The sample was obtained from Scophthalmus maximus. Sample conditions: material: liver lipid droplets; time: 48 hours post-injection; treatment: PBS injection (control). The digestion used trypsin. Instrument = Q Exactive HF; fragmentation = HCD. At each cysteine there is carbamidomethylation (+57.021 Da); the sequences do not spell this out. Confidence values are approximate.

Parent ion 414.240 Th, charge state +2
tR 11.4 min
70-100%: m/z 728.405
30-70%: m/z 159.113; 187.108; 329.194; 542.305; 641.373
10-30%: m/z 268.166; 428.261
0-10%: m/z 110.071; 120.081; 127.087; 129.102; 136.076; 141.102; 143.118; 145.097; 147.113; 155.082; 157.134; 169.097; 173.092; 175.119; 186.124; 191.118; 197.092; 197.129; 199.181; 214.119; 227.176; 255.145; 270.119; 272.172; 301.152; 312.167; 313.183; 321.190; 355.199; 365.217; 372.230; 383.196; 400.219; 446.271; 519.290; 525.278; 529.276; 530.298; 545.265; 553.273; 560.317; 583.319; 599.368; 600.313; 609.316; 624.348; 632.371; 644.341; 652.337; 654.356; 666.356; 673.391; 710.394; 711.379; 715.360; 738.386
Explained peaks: {"y(1)+": 175.119, "y(2)+": 272.172, "y(3)+": 329.194, "y(4)+": 428.261, "y(5)+": 542.305, "y(6)+": 641.373, "y(6)++": 321.190, "y(7)+": 728.405, "b(2)+": 187.108, "b(4)+": 400.219, "y(2)-NH3+": 255.145, "y(3)-NH3+": 312.167, "y(5)-NH3+": 525.278, "y(6)-NH3+": 624.348, "y(7)-H2O+": 710.394, "y(7)-NH3+": 711.379, "b(2)-H2O+": 169.097, "b(3)-H2O+": 268.166, "b(4)-NH3+": 383.196, "a(2)+": 159.113, "int GP-CO": 127.087, "int GP": 155.082, "int VN-CO": 186.124, "int VN": 214.119, "int SVN": 301.152}
Interpretation: VSVNVGPR
Conf.: firm, 99%
PTMs: none
Formula: C35H62N12O11
Cleavages seen: 7 of 7
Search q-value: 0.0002
Order not shown by the fragments: none